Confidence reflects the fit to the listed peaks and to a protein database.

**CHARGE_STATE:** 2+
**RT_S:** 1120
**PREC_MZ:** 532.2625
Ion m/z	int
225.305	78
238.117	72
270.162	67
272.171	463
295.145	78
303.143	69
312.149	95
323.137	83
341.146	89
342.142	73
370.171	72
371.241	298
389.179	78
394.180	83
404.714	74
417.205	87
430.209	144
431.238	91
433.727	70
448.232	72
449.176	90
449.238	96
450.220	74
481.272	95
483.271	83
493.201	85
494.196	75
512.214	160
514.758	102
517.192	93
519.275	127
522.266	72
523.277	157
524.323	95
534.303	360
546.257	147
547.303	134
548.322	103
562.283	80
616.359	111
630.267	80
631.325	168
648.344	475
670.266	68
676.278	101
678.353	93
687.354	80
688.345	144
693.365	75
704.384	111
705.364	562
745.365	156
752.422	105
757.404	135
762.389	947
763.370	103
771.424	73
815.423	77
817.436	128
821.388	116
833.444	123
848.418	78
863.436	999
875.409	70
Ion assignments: 272.17 [y2]; 371.24 [y3]; 534.30 [y4]; 648.34 [y5]; 705.36 [y6]; 762.39 [y7]; 863.44 [y8]; 631.33 [y5-NH3]; 688.35 [y6-NH3]; 745.37 [y7-NH3]; 341.15 [b4-H2O]; 512.21 [b6-H2O]
Top candidate: EATGGNYVPR - secure, 99%
Modified residues: none; Formula: C45H70N14O16; Theoretical neutral mass: 1062.5094 Da; Share of listed intensity explained: 50%; Bonds covered: 7 of 9; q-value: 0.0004; Protein match: Tubulin beta-4A chain (TUBB4A, P04350); Location: 53-62; Organism: Homo sapiens; Precursor neutral mass: 1062.510 Da; Residues whose order the peaks leave open: E1-A2, P9-R10

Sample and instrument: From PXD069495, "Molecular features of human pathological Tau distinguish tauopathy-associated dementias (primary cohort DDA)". organism=Homo sapiens. Experimental condition: material: cerebral cortex; clinical group: Alzheimer disease; extract: sarkosyl-insoluble fraction. The protease used was trypsin. Instrument of acquisition: timsTOF Pro.